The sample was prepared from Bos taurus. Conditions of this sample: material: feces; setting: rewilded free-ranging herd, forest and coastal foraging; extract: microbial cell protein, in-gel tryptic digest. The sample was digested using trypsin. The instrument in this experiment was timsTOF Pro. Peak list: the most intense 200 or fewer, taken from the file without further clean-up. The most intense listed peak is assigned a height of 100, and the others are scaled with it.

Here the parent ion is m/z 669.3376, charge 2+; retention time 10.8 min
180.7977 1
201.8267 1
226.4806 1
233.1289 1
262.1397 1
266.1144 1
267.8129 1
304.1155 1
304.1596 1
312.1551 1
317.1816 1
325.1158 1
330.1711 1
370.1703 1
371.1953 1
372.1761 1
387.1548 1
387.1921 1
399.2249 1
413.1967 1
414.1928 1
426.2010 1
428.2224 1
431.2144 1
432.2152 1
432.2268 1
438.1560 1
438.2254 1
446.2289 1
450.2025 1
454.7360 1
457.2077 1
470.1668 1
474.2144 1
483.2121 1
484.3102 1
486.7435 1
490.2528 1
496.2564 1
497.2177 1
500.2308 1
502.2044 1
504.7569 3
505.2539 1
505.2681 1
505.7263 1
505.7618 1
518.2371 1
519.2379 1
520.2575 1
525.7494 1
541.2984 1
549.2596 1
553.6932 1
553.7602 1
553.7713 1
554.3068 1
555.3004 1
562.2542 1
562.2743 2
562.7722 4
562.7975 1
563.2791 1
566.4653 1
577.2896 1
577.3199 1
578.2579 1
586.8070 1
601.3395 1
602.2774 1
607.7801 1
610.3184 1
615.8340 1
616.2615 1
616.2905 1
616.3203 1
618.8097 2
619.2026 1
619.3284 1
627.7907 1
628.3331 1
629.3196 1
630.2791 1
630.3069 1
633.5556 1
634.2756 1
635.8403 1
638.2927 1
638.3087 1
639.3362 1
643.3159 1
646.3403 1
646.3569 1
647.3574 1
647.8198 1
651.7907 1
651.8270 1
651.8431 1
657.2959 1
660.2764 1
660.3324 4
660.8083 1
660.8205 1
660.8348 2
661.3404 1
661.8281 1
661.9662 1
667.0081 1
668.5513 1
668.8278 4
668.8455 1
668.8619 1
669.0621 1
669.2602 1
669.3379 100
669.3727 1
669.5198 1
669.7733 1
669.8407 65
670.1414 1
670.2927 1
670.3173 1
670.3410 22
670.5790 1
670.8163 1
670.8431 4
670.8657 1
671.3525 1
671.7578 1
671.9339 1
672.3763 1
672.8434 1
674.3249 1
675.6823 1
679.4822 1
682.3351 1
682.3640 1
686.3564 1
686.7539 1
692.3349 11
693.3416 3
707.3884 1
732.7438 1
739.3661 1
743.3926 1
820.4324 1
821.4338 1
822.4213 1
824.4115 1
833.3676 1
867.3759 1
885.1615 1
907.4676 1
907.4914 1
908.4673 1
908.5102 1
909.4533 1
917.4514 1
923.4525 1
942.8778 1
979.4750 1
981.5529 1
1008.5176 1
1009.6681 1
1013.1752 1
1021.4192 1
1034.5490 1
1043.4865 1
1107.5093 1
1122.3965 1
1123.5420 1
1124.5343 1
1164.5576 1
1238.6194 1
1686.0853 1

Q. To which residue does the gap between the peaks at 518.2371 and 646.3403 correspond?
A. The match is lysine (K): gap 128.1032, residue mass 128.0950.

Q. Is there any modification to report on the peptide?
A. No, there is none to report.

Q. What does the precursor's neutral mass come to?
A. Using (m/z − 1.00728) × 2, the mass is 1336.661 Da.

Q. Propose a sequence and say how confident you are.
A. LTDTSKYTGSHK [near certain]

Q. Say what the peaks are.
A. precursor^2 (669.3379); y6 (692.3349); precursor-18^2 (660.3324); y6 13C (693.3416); y9^2 (504.7569); y10^2 (562.2743); precursor-18^2 13C (660.8348); y7 (820.4324); b6 (646.3403); y10 (1123.5420); b5 (518.2371); y6-18 (674.3249); y10-17^2 (553.7602); y8 (907.4676); y9 (1008.5176); b4 (431.2144); b3 (330.1711); internal-TSK (317.1816); y8 13C (908.4673); b4 13C (432.2152); precursor-18^2 13C2 (661.3404); y4 (428.2224); precursor-17^2 (660.8205); internal-DTS (304.1155); b3-18 (312.1551); y9^2 13C (505.2539); b6-17 (629.3196); a5 (490.2528); b5-18 (500.2308); y9-17^2 (496.2564); b4-18 (413.1967); b6-18 (628.3331); y7 13C (821.4338)

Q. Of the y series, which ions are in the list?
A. y4, y6, y7, y8, y9 and y10.